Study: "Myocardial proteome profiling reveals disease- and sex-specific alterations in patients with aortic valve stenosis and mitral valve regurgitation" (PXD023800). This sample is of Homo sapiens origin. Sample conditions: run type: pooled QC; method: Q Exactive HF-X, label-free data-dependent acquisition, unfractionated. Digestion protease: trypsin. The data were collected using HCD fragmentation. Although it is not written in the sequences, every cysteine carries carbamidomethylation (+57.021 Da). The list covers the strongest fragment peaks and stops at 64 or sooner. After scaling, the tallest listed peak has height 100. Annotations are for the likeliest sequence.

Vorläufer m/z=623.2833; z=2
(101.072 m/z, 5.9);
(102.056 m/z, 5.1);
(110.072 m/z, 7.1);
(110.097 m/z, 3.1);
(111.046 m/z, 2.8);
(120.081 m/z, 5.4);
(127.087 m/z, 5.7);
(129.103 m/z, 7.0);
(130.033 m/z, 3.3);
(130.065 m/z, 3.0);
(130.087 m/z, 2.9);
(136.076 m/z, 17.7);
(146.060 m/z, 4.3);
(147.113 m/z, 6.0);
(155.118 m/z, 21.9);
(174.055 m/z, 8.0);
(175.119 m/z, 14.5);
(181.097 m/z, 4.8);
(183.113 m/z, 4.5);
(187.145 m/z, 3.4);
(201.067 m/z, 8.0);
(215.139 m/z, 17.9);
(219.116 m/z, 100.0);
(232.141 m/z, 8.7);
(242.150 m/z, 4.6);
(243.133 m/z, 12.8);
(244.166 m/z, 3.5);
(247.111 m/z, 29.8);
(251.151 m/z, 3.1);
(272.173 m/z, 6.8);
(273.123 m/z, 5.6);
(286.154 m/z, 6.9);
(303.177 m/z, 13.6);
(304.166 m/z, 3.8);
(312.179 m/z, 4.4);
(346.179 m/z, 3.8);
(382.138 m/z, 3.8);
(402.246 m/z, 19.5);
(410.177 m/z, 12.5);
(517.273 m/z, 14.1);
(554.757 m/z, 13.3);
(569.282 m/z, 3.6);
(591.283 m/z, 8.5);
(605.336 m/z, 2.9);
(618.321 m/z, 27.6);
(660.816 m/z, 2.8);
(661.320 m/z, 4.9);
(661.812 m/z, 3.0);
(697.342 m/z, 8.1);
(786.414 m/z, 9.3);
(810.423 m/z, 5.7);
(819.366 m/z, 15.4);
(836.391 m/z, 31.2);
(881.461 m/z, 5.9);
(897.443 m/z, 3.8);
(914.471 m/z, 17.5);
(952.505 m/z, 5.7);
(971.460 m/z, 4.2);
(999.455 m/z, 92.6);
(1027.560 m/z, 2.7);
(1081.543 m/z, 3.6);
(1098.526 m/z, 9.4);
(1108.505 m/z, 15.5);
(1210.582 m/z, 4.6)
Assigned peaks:
mz,ion
175.119,y1 +R
232.141,y2 +G
303.177,y3 +A
402.246,y4 +V
517.273,y5 +D
618.321,y6 +T
836.391,y7 +W(diox)
999.455,y8 +Y
1098.526,y9 +V
247.111,b2 +M(ox)V
410.177,b3 +Y
286.154,y3-NH3
819.366,y7-NH3
183.113,b2-CH4SO
346.179,b3-CH4SO
219.116,a2
591.283,parent-CH4SO++
382.138,int. YW(diox)
136.076,immonium Y
Candidates, best first:
1) M(ox)VYW(diox)TDVAGR (prob. 0.90)
Calculated mass: 1244.5496 Da
Mass error: +2.0 ppm
Matched intensity: 60%
Bonds covered: 9 of 9
From protein: Nidogen-2 (NID2, Q14112)
Location: 1155-1164
Stretches of unproven order: none